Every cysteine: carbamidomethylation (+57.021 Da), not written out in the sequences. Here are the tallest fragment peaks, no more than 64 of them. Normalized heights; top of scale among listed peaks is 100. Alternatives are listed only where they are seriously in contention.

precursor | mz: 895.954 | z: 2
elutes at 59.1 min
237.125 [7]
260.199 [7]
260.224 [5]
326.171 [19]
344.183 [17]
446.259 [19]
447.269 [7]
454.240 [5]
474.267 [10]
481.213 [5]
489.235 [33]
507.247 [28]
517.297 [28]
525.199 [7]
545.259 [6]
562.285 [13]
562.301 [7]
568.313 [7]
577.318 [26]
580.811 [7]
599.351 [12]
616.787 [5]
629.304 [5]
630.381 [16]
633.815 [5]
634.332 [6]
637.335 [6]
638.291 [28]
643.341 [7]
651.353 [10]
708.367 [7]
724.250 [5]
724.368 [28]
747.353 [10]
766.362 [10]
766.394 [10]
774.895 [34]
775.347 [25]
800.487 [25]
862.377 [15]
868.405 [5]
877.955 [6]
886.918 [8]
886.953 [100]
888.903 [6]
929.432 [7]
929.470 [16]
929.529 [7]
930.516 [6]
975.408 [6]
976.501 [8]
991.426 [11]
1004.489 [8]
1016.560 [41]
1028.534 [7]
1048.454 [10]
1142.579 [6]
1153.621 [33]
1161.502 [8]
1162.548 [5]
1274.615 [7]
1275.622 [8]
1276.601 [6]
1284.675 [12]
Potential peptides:
#1 ELTYMHSEGILAGELK, 0.99
Mods: none
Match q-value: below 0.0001
Measured neutral mass: 1789.893 Da
Annotation:
  260.199 y2 +LK
  446.259 y4 +GE
  517.297 y5 +A
  630.381 y6 +L
  800.487 y8 +GI
  929.529 y9 +E
  1016.560 y10 +S
  1153.621 y11 +H
  577.318 y11++
  1284.675 y12 +M
  724.368 y13++ +Y
  774.895 y14++ +T
  344.183 b3 +ELT
  507.247 b4 +Y
  638.291 b5 +M
  775.347 b6 +H
  862.377 b7 +S
  991.426 b8 +E
  1048.454 b9 +G
  1161.502 b10 +I
  1274.615 b11 +L
  766.362 b14++ +AGE
  568.313 y11-H2O++
  634.332 y12-NH3++
  326.171 b3-H2O
  489.235 b4-H2O
  747.353 a6
  886.953 precursor-H2O++
  1275.622 b11 M+1

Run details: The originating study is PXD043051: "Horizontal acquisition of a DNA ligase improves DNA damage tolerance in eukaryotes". Sample: Adineta vaga. Experimental condition: material: whole animal soluble protein extract. The protease used was trypsin. The peptides were measured on timsTOF Pro.